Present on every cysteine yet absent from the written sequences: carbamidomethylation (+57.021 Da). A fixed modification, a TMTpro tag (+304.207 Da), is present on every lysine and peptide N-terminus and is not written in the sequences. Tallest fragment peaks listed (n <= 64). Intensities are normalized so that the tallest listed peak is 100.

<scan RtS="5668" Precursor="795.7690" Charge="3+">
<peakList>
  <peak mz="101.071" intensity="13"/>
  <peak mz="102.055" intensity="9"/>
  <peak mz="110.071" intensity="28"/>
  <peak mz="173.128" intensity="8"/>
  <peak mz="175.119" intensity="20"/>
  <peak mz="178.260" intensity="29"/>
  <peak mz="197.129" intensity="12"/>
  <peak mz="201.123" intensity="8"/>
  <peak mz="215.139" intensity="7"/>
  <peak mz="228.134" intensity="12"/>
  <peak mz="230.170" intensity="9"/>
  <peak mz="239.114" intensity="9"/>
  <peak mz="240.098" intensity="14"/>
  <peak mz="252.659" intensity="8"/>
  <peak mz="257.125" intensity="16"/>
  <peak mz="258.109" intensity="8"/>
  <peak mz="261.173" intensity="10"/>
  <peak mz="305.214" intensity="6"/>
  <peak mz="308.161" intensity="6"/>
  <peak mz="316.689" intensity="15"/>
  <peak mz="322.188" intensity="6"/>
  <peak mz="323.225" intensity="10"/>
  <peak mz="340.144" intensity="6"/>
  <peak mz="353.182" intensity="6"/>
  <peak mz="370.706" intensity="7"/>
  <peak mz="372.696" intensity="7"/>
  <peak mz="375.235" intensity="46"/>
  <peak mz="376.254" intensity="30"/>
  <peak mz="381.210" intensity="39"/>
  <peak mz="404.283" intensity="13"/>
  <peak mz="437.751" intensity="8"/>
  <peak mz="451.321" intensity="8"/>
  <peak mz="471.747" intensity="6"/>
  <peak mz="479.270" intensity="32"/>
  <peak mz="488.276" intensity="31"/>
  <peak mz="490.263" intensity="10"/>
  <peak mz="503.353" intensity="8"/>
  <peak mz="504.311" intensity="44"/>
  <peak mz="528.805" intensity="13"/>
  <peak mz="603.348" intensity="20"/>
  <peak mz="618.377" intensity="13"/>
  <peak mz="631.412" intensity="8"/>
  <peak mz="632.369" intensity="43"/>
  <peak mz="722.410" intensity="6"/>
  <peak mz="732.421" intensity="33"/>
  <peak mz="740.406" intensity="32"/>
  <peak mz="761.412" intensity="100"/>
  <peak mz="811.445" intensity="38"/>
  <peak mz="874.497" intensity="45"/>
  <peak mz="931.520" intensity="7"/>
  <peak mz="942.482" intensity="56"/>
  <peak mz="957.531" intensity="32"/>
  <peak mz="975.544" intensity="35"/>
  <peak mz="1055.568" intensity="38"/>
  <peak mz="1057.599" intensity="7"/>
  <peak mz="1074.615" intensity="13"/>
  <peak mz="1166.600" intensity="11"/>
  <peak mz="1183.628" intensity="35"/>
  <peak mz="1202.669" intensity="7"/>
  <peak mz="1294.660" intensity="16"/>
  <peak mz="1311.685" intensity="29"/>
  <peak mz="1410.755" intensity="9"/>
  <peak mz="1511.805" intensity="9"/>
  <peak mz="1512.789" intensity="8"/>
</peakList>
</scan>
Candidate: AQQEITVQQLMAHLDSIR
Probability: 0.99
Formula: C96[13C]7H174N28[15N]2O32S
Calculated monoisotopic mass: 2384.2807 Da
Mass error: +1.9 ppm
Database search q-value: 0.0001
Residues whose order the peaks leave open: S16-I17
Fragment assignments:
175.119 → y1
375.235 → y3
490.263 → y4
603.348 → y5
740.406 → y6
370.706 → y6++
811.445 → y7
942.482 → y8
471.747 → y8++
1055.568 → y9
1183.628 → y10
1311.685 → y11
1410.755 → y12
1511.805 → y13
376.254 → b1
504.311 → b2
632.369 → b3
761.412 → b4
874.497 → b5
975.544 → b6
1074.615 → b7
1202.669 → b8
1166.600 → y10-NH3
1294.660 → y11-NH3
957.531 → b6-H2O
173.128 → int(TV-CO)
197.129 → int(IT-H2O)
201.123 → int(TV)
215.139 → int(IT)
228.134 → int(VQ)
240.098 → int(QE-H2O)
257.125 → int(QQ)
258.109 → int(QE)
322.188 → int(AHL)
340.144 → int(MAH)
101.071 → immonium Q
102.055 → immonium E
110.071 → immonium H
305.214 → cleaved tag

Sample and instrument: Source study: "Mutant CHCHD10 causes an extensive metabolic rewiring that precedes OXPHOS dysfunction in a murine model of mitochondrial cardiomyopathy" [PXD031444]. Organism of origin: Mus musculus. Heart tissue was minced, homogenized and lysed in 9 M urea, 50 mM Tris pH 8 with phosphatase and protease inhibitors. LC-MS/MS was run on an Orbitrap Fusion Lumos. Sample conditions: material: heart. Proteins were proteolysed with trypsin. Data were collected with HCD fragmentation on Orbitrap Fusion Lumos.